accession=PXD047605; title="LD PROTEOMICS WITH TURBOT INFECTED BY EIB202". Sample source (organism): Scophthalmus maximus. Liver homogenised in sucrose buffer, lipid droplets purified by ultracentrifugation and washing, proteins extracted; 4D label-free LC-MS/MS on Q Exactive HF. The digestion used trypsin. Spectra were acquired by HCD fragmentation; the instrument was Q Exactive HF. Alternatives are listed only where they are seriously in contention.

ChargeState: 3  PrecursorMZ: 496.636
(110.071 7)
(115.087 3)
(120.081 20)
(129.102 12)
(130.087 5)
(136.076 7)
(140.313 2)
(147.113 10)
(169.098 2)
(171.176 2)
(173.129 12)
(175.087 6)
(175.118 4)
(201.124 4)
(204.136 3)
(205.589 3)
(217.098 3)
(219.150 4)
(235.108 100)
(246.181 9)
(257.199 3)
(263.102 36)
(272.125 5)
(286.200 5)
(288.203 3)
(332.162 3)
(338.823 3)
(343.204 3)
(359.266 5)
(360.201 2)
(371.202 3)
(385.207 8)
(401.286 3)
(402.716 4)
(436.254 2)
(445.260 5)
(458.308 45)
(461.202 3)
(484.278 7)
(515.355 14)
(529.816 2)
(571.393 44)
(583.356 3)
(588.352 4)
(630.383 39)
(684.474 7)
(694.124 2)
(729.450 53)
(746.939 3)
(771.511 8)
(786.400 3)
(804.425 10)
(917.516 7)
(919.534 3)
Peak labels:
175.118,y1
288.203,y2
401.286,y3
458.308,y4
571.393,y5
286.200,y5(2+)
684.474,y6
771.511,y7
257.199,b2
129.102,b2(2+)
588.352,b5
804.425,b7
402.716,b7(2+)
917.516,b8
332.162,internal-PYA
461.202,internal-PYAE
136.076,Y immonium
Candidates:
#1 KKPYAESILGLLR [high, 99%]
PTMs: none | Formula: C69H118N18O18 | Calculated monoisotopic mass: 1486.8871 Da | Share of listed intensity explained: 30% | Backbone bonds with an ion: 9 of 12 | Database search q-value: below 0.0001 | Precursor neutral mass: 1486.886 Da | Residues whose order the peaks leave open: P3-A5
Apparently also in the isolation window: DFVDGVLVK [z=2] - y1 147.113, y2 246.181, b2 263.102, y3 359.266, y5 515.355, y6 630.383, y7 729.450